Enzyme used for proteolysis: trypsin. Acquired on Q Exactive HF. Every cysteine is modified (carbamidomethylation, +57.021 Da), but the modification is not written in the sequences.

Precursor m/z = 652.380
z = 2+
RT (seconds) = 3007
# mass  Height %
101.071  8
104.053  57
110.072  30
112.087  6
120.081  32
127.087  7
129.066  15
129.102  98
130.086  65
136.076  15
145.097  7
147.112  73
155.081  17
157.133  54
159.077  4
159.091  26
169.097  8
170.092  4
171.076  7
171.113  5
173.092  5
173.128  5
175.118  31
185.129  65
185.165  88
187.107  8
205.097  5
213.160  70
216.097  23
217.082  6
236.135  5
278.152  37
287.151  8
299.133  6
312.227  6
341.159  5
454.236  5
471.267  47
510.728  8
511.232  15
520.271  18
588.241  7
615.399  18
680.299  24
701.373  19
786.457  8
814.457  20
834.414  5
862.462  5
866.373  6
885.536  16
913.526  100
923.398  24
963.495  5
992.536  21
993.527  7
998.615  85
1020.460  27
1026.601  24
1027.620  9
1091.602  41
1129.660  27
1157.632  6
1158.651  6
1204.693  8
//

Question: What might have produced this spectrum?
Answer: VLVFRPSNIMK, probability 0.99

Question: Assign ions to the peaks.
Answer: M immonium (104.05) | R-NH3 immonium (112.09) | F immonium (120.08) | y1-H2O (129.10) | y1-NH3 (130.09) | y1 (147.11) | a2 (185.17) | b2 (213.16) | y2 (278.15) | int. PSN (299.13) | b3 (312.23) | b5 (615.40) | a8 (885.54) | b8 (913.53) | y8 (992.54) | a9 (998.62) | b9 (1026.60) | y9 (1091.60) | y10 (1204.69)

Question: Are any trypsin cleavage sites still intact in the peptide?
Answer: No missed cleavages.

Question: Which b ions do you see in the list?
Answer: b2, b3, b5, b8 and b9.